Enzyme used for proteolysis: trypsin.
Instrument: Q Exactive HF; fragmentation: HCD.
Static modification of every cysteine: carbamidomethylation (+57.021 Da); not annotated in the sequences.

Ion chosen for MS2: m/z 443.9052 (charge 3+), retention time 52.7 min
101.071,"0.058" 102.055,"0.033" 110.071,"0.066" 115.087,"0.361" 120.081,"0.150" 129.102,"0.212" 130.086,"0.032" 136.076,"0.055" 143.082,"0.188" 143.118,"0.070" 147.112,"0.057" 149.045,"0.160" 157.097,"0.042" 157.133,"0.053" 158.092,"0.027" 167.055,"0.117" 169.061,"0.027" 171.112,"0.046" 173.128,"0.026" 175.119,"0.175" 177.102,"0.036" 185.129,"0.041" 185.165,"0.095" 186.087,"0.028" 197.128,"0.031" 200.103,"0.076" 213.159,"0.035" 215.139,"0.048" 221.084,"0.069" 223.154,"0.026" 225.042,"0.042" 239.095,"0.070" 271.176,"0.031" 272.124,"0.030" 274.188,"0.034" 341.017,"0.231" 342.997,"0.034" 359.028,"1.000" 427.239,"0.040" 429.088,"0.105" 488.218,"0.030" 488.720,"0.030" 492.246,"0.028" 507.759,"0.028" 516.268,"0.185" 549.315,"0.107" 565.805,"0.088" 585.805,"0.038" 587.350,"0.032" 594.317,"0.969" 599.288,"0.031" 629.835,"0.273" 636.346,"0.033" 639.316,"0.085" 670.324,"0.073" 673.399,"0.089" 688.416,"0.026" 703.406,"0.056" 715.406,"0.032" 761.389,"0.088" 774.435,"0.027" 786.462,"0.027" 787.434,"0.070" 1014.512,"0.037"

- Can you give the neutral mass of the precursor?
  1328.694 Da, i.e. (m/z − 1.00728) × 3.

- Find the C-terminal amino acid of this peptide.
  Arginine, R.

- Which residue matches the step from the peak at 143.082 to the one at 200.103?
  The gap equals 57.021 and corresponds to glycine (G), which has a residue mass of 57.021.

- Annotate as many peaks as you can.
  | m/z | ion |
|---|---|
| 101.071 | imm(Q) |
| 115.087 | a2 |
| 120.081 | imm(F) |
| 129.102 | internal GV-CO |
| 143.082 | b2 |
| 157.097 | internal GV |
| 158.092 | y1-NH3 |
| 175.119 | y1 |
| 200.103 | b3 |
| 427.239 | internal GVNR |
| 507.759 | y8-NH3^2 |
| 516.268 | y8^2 |
| 549.315 | y4 |
| 565.805 | y9^2 |
| 585.805 | y10-NH3^2 |
| 594.317 | y10^2 |
| 629.835 | y11^2 |
| 761.389 | y6 |
| 1014.512 | y8-NH3 |

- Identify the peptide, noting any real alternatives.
  AAGVNRPDVFQR - almost certain, 99%